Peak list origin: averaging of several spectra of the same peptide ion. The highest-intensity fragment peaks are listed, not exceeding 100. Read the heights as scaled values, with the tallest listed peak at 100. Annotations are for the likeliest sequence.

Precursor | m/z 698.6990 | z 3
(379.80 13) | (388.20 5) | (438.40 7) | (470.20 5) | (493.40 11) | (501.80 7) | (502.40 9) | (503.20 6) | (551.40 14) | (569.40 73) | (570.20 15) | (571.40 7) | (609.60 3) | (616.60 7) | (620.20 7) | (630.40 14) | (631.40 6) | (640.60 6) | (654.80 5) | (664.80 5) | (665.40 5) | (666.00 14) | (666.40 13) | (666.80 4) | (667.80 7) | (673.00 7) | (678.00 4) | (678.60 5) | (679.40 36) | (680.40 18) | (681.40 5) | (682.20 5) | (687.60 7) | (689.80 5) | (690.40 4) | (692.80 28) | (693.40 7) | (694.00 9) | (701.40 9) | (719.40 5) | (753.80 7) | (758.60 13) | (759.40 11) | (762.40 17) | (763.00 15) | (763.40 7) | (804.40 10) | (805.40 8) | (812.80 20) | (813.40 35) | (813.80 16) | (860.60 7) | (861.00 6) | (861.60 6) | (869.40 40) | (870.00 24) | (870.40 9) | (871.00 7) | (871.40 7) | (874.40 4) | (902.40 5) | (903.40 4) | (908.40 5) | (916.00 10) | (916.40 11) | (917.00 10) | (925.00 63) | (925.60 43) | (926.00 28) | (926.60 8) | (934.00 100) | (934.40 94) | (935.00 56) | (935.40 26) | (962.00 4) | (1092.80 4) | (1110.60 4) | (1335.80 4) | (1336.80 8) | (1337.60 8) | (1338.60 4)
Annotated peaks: 388.20 y3 +VNR, 502.40 y4 +N, 630.40 y5 +K, 758.60 y6 +K, 379.80 y6^2, 501.80 y8^2 +ED, 762.40 y12^2, 812.80 y13^2 +T, 869.40 y14^2 +L, 934.00 y15^2 +E, 666.00 y16^3 +K, 470.20 b4, 1336.80 b11, 925.00 y15-H2O^2, 692.80 prec-H2O^3, 631.40 y5+i
Sequences that fit:
  VKELTYQTEEDKKNVNR (0.99)
Elemental formula: C89H148N26O32
Matched intensity: 30%
Bonds covered: 10 of 16
Residues whose order the peaks leave open: Y6-E9, E10-D11, V15-R17

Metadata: The sample is from Danio rerio. Tandem mass spectra were obtained by CID. Fragment m/z values are accurate only to about 0.5.